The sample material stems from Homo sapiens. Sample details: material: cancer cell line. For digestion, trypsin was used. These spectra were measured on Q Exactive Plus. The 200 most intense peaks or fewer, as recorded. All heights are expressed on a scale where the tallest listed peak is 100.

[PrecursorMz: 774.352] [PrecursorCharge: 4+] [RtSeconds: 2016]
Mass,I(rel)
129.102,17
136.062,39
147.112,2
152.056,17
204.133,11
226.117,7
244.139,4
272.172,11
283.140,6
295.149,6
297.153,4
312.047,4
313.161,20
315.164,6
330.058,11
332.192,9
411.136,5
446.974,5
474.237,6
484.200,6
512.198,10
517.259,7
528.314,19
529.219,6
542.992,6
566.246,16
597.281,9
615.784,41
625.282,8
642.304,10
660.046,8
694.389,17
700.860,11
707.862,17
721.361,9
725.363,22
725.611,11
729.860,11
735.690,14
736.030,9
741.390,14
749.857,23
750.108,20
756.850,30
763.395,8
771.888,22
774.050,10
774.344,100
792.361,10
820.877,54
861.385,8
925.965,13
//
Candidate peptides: no reliable match